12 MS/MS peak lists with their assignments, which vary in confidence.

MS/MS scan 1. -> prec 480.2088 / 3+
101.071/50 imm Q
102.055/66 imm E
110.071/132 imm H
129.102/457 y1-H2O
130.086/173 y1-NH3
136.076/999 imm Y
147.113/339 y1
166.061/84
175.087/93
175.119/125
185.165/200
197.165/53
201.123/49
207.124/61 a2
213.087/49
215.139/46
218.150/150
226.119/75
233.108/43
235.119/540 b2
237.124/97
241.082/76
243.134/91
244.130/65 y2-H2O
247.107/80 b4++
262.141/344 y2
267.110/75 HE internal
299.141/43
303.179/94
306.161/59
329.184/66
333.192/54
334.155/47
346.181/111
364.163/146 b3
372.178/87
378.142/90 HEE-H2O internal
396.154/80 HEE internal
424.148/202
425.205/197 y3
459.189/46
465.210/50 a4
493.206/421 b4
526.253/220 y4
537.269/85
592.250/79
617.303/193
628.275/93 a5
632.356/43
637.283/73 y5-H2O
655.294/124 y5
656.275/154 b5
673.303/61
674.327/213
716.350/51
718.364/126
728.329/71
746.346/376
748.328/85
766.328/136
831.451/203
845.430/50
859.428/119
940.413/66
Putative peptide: PHEEYQETYDK (confidence 99%)
Theoretical neutral mass: 1437.6048 Da | Precursor mass error: -0.2 ppm | From protein: H/ACA ribonucleoprotein complex subunit 2 (Nhp2, Q9CRB2)

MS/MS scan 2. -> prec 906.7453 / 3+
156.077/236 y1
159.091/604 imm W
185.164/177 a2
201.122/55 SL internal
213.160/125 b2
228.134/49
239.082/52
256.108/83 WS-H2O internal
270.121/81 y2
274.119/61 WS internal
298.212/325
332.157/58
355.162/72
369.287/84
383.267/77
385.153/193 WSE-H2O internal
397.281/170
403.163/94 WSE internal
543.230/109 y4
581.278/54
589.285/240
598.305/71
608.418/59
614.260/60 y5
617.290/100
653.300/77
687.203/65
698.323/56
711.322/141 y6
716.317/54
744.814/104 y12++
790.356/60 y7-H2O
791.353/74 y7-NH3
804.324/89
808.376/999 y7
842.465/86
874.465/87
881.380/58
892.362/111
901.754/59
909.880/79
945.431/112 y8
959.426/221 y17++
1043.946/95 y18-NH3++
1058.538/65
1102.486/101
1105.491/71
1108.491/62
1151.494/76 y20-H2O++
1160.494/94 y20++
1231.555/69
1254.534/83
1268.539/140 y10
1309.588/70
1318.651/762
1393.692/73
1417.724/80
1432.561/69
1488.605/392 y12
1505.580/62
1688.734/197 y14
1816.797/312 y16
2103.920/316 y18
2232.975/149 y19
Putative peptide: LVWSEWTGASLGYYC[+57.0215]HPPASWNH (confidence 99%)
Theoretical neutral mass: 2717.2121 Da | Precursor mass error: +0.7 ppm | From protein: Guanine nucleotide-binding protein-like 3 (Gnl3, Q8CI11)

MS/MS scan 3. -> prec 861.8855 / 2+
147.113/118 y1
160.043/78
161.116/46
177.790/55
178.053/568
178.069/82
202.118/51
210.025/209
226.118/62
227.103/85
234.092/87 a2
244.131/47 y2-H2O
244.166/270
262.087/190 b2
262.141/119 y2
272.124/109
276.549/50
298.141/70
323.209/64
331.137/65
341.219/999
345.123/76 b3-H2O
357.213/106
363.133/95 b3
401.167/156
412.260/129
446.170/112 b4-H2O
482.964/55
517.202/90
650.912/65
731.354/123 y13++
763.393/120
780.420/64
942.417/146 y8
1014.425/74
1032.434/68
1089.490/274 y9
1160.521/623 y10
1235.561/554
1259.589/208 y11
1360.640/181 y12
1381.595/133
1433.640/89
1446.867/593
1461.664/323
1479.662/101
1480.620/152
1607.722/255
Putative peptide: TC[+57.0215]TTVAFTQVNSEDK with a sodium ion in place of a proton (+21.982 Da) (unlocalised) (confidence 90%)
From protein: Large ribosomal subunit protein eL8 (Rpl7a, P12970)

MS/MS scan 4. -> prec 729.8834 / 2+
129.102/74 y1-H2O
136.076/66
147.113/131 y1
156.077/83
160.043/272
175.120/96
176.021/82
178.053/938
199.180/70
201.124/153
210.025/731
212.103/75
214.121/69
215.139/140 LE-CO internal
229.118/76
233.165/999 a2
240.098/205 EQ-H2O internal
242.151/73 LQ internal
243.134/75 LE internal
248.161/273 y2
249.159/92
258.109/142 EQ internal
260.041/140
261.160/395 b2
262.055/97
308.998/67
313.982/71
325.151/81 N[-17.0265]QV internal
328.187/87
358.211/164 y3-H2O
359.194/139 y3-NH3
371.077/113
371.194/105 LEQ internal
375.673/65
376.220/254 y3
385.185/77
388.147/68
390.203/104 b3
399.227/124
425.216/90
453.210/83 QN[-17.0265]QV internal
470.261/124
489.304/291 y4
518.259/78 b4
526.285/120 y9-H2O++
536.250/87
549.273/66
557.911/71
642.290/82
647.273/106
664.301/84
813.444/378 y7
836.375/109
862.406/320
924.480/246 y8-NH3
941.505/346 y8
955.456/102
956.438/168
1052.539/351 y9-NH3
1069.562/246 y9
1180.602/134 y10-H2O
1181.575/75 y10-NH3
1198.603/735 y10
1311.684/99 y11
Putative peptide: FLEQQN[-17.0265]QVLQTK (confidence 50%); or FLEQQNQ[-17.0265]VLQTK (confidence 25%)
The doubt is over which residue is modified.

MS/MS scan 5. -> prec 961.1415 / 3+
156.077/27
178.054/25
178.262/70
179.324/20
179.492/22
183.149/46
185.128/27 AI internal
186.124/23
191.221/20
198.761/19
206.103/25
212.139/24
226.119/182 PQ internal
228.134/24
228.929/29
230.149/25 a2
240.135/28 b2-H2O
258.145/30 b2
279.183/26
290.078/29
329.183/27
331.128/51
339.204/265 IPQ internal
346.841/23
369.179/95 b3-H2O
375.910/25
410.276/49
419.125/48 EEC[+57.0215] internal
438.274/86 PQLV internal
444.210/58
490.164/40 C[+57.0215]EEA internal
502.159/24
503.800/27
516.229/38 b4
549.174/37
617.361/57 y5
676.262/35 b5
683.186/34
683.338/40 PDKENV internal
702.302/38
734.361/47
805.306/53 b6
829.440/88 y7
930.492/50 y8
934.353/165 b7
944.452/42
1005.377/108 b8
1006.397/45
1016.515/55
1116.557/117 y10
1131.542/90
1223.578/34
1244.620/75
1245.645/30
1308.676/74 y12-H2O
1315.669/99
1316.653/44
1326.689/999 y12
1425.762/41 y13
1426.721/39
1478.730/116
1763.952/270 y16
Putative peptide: [+57.0215]-VTEEC[+57.0215]EEAIPQLVPIGETPDKENVK (confidence 75%)

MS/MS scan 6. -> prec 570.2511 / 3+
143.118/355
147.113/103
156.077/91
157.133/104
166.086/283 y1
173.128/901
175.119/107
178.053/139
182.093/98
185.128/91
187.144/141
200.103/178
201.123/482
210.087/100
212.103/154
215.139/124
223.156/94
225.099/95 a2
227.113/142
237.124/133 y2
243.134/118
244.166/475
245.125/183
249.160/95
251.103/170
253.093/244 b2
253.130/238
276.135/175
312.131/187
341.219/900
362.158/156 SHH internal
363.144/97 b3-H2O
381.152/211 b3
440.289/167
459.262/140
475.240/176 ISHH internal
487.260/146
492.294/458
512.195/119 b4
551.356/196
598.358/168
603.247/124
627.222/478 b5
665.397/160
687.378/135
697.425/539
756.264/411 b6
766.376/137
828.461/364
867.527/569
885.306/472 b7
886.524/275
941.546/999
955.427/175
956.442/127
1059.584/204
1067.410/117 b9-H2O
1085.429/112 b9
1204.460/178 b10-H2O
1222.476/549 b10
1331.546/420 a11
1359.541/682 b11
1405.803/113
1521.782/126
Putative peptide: HDQMDEEISHHIAF (confidence 99%)
Theoretical neutral mass: 1707.7311 Da | Precursor mass error: +0.2 ppm | From protein: Midasin (Mdn1, A2ANY6)

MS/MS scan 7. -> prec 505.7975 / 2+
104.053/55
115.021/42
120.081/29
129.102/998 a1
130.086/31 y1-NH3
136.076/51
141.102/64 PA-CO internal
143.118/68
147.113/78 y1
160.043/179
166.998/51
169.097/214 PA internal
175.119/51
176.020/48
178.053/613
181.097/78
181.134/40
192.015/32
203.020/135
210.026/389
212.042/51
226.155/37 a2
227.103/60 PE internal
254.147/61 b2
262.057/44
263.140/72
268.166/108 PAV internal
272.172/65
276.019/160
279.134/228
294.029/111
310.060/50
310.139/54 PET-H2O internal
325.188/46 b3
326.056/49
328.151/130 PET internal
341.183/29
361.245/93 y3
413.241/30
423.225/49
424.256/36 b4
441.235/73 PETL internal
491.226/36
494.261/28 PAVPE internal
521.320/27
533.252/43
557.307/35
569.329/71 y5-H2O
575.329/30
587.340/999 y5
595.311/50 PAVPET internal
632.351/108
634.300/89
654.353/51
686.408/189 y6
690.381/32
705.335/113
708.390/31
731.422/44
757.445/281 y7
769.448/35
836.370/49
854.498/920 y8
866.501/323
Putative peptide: [+57.0215]-VPAVPETLK (confidence 90%)
Theoretical neutral mass: 1009.5808 Da | Precursor mass error: -0.3 ppm | From protein: Large ribosomal subunit protein uL30 (Rpl7, P14148)

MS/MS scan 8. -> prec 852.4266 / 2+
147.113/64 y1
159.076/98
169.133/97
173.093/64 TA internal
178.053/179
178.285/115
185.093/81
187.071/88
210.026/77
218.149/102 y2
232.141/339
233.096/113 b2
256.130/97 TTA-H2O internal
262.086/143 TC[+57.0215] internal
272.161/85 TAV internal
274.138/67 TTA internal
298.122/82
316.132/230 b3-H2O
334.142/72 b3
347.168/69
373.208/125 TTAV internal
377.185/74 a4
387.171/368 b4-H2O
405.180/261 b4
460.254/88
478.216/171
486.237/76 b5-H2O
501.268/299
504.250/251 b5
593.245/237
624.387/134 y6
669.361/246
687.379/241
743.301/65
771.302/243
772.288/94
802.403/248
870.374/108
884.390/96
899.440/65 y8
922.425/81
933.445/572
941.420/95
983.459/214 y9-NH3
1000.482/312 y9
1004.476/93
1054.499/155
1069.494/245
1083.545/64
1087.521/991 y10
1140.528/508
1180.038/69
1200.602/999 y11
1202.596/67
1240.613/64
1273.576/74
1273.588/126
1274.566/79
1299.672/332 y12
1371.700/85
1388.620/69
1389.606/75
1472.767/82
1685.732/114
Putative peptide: MTTAVISTC[+57.0215]DHGIVAK (confidence 99%)
Theoretical neutral mass: 1702.8382 Da | Precursor mass error: +0.2 ppm | From protein: H/ACA ribonucleoprotein complex subunit DKC1 (Dkc1, Q9ESX5)

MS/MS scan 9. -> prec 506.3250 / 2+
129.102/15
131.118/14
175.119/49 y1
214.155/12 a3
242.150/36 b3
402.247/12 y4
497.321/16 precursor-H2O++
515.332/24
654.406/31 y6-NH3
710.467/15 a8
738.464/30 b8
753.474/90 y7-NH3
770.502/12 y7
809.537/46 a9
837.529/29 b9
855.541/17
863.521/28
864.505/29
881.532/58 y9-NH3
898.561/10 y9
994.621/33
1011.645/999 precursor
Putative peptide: LGAVLRGAVR (confidence 95%)
Theoretical neutral mass: 1010.6349 Da | Precursor mass error: +0.5 ppm | From protein: Insulin receptor-related protein (Insrr, Q9WTL4)

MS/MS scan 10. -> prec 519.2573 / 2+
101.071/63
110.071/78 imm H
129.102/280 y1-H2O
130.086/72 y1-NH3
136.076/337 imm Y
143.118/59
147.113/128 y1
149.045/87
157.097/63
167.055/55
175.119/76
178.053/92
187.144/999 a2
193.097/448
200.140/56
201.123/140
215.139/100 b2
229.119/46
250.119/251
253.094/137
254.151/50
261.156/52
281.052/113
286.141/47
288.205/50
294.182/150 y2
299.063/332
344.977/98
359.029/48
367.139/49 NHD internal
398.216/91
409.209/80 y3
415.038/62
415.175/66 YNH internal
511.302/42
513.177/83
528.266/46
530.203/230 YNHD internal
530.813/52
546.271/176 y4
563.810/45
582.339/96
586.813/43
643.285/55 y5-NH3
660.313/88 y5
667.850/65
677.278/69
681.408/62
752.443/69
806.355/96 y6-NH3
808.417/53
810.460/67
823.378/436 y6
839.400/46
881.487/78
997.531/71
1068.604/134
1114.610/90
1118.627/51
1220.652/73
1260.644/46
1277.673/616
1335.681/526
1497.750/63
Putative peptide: TIYNHDFK (confidence 99%)
Theoretical neutral mass: 1036.4978 Da | Precursor mass error: +2.2 ppm | From protein: Putative helicase MOV-10 (Mov10, P23249)

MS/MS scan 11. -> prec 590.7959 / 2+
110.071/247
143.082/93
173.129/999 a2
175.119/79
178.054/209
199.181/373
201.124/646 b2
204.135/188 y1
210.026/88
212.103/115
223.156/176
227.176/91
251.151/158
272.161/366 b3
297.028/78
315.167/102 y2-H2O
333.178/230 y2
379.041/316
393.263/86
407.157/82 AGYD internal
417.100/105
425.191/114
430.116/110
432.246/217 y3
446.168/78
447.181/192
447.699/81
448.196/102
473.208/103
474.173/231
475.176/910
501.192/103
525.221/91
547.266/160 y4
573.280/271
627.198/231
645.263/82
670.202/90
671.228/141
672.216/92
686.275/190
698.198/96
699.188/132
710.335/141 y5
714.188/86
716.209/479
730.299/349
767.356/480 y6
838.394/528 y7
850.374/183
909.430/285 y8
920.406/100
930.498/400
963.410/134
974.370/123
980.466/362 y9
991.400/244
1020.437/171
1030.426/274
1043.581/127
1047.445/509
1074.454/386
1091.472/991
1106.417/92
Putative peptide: SLAAAGYDVEK[+57.0215] (confidence 50%); or SLAAAGYDVE[+57.0215]K (confidence 25%)
The doubt is over which residue is modified.

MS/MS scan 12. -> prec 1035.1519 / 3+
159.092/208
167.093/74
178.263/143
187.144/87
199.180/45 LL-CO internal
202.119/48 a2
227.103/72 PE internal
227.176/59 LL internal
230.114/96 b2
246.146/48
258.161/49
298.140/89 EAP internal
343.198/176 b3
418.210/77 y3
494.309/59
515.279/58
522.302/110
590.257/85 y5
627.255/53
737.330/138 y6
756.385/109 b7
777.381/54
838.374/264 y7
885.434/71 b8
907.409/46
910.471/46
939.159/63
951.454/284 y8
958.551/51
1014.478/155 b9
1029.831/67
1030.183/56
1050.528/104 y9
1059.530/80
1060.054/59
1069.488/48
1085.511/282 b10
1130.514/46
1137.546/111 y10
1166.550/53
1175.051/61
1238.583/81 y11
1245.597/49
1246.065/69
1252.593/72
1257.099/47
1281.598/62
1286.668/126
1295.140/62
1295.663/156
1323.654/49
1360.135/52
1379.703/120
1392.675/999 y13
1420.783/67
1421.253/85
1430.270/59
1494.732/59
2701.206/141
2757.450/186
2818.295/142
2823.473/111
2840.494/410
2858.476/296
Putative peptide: [+57.0215]-TALLGNEEEAPEAAEEPGTSVLTFGDENR (confidence 70%)

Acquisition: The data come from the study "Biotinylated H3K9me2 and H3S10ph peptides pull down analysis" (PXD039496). Sample source (organism): Mus musculus. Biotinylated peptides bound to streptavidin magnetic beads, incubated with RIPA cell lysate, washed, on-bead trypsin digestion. The digest was prepared with trypsin. The instrument was Orbitrap Fusion Lumos. Note that fragments of known charge are reported as if singly charged.